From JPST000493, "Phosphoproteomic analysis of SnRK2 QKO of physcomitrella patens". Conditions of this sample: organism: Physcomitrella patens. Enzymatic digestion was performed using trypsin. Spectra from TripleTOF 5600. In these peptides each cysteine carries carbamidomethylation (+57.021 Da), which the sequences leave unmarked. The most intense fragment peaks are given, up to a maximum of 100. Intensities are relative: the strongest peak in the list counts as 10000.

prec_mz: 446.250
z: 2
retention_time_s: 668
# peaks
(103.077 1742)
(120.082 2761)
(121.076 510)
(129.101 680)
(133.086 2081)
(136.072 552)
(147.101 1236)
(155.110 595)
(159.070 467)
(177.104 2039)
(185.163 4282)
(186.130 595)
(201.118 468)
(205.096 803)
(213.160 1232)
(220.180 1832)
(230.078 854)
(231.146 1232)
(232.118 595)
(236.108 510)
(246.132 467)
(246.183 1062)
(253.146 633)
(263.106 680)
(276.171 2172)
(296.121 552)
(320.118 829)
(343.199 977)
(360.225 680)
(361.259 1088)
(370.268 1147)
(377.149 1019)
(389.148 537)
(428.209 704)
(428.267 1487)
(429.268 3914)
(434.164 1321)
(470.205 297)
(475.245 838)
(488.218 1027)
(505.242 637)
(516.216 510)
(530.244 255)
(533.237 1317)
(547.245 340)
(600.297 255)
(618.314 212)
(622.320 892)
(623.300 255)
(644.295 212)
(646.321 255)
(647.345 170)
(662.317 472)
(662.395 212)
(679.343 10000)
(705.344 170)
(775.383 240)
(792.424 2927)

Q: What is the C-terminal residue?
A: Lysine [K].

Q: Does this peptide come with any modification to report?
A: No, there is none to report.

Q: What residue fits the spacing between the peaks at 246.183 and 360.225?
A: Difference 114.042, in line with asparagine (N) (residue mass 114.043).

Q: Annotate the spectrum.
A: 246.183: y2; 360.225: y3; 622.320: y5; 679.343: y6; 792.424: y7; 213.160: b2; 646.321: b6; 129.101: y1-H2O; 343.199: y3-NH3; 662.317: y6-NH3; 185.163: a2; 177.104: internal-GF-CO; 205.096: internal-GF; 230.078: internal-DN; 377.149: internal-FDN; 120.082: immonium F

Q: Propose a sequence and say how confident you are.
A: VLGFDNVK (very high, 99%)

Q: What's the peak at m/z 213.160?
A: What appears at m/z 213.160 is b2, namely the first 2 residues (VL), charge 1+.

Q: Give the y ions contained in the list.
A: y2, y3, y5, y6 and y7.

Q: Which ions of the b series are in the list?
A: b2 and b6.